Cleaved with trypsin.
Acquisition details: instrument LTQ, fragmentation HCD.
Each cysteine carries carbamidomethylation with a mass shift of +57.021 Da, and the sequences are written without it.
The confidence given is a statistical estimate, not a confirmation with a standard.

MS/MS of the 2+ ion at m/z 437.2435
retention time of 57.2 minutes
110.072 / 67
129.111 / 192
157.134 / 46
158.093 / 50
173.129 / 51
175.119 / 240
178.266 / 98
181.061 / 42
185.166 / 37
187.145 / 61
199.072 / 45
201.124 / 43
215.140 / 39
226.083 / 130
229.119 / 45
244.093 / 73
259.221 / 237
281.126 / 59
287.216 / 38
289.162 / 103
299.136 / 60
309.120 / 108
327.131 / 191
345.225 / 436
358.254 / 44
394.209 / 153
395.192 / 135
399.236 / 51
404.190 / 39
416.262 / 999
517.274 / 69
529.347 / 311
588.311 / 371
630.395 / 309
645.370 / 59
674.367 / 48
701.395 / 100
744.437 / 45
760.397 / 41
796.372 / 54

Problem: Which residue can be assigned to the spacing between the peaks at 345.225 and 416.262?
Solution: Observed difference: 71.037. Matching residue: alanine (A). Residue mass: 71.037.

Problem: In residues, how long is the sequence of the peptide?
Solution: Peptide length = 8 residues.

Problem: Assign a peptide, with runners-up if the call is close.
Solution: ENTLAGLR
Posterior probability: 0.99

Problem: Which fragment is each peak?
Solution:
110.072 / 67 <?>
129.111 / 192 <?>
157.134 / 46 <?>
158.093 / 50 <y1-NH3>
173.129 / 51 <?>
175.119 / 240 <y1>
178.266 / 98 <?>
181.061 / 42 <?>
185.166 / 37 <?>
187.145 / 61 <int. TL-CO>
199.072 / 45 <?>
201.124 / 43 <?>
215.140 / 39 <int. TL>
226.083 / 130 <b2-H2O>
229.119 / 45 <?>
244.093 / 73 <b2>
259.221 / 237 <?>
281.126 / 59 <?>
287.216 / 38 <?>
289.162 / 103 <?>
299.136 / 60 <?>
309.120 / 108 <?>
327.131 / 191 <b3-H2O>
345.225 / 436 <y3>
358.254 / 44 <?>
394.209 / 153 <?>
395.192 / 135 <?>
399.236 / 51 <y4-NH3>
404.190 / 39 <?>
416.262 / 999 <y4>
517.274 / 69 <?>
529.347 / 311 <y5>
588.311 / 371 <?>
630.395 / 309 <y6>
645.370 / 59 <?>
674.367 / 48 <?>
701.395 / 100 <?>
744.437 / 45 <y7>
760.397 / 41 <?>
796.372 / 54 <?>

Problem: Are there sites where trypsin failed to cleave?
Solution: It has none.

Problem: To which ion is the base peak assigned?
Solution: The signal at m/z 416.262 is annotated y4: the last 4 residues (AGLR), charge 1+.